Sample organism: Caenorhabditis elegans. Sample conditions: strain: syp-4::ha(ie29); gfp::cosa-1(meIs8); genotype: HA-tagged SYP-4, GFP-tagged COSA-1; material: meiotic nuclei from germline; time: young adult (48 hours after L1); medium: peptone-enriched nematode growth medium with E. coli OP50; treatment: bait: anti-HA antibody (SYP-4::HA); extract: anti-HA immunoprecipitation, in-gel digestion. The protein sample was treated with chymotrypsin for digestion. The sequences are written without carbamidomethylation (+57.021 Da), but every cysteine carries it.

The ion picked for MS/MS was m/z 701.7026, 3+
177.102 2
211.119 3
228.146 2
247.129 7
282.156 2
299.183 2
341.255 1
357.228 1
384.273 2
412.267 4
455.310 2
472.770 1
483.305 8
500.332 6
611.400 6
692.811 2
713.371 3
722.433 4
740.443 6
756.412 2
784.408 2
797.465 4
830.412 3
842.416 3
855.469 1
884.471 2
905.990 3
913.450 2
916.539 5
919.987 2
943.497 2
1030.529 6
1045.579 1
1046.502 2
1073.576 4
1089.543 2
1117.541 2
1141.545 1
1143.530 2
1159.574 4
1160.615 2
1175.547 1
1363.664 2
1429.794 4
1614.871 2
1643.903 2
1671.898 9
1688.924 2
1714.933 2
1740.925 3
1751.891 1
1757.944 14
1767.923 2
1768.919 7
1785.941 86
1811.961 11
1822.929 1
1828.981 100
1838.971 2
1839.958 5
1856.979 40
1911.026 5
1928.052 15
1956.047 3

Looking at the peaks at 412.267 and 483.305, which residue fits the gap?
The gap is 71.038, which matches alanine (A), residue mass 71.037.

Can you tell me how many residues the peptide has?
Peptide length = 20 residues.

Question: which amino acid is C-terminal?
Glutamate, i.e. E.

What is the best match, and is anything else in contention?
ARAIAKEGFESIRQGGNAVE (confidence 99%)

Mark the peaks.
247.129 y_2
830.412 y_8
943.497 y_9
1030.529 y_10
1159.574 y_11
1363.664 y_13
228.146 b_2
299.183 b_3
412.267 b_4
483.305 b_5
611.400 b_6
740.443 b_7
797.465 b_8
472.770 b_9++
1073.576 b_10
1160.615 b_11
1429.794 b_13
1614.871 b_15
1671.898 b_16
1785.941 b_17
1856.979 b_18
1956.047 b_19
211.119 b_2-NH3
282.156 b_3-NH3
722.433 b_7-H2O
1767.923 b_17-H2O
1768.919 b_17-NH3
884.471 b_17-H2O++
1838.971 b_18-H2O
1839.958 b_18-NH3
919.987 b_18-H2O++
384.273 a_4
455.310 a_5
1045.579 a_10
1643.903 a_16
1757.944 a_17
1828.981 a_18
1928.052 a_19
357.228 internal SIR

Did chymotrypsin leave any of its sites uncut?
Count: 1. Location: after F9.

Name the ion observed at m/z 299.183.
At m/z 299.183 the ion is b_3, which denotes the first 3 residues (ARA), charge 1+.

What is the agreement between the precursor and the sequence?
The theoretical value, m/z 701.7029, yields a relative error of -0.4 ppm.

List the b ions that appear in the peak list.
b2, b3, b4, b5, b6, b7, b8, b9, b10, b11, b13, b15, b16, b17, b18 and b19.